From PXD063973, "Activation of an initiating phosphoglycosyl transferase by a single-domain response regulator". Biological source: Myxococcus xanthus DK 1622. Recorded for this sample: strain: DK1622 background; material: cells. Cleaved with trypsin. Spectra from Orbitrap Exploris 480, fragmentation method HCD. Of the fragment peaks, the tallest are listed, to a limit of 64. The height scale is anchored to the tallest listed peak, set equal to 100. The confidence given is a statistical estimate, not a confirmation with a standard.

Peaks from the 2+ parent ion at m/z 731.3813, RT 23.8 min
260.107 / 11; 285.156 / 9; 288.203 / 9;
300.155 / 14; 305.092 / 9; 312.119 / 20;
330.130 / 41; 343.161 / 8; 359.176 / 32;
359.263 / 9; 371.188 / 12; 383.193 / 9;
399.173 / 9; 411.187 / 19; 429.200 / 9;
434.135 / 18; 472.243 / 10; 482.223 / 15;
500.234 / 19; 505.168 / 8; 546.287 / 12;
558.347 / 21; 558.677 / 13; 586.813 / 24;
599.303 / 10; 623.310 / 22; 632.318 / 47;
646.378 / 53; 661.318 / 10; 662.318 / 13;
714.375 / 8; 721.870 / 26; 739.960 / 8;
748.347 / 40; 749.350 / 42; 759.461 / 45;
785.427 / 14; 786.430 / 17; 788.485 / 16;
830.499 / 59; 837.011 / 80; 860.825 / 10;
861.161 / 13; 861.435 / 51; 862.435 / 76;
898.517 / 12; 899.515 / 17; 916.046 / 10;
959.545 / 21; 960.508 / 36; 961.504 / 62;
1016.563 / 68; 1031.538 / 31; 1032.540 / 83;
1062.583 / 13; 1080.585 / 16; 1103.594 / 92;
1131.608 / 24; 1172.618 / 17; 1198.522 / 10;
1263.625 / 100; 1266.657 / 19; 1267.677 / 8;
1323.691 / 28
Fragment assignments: 359.263 is y3 +LVK; 646.378 is y6 +SAE; 759.461 is y7 +L; 830.499 is y8 +A; 959.545 is y9 +E; 1016.563 is y10 +G; 1103.594 is y11 +S; 1263.625 is y12 +C(+57.02); 632.318 is y12++; 359.176 is b3 +VVC(+57.02); 623.310 is y12-H2O++; 305.092 is C(+57.02)SG internal; 434.135 is C(+57.02)SGE internal
Assignment: VVC(+57.02)SGEALSAELVK [very high, 99%]
Mods: carbamidomethylation on C3
Formula: C62H108N16O22S
Calculated mass: 1460.7545 Da
Explained intensity: 34%
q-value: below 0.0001
Protein: Non-ribosomal peptide synthetase/polyketide synthase (MXAN_3779, Q1D5W2)
Taxon: Myxococcus xanthus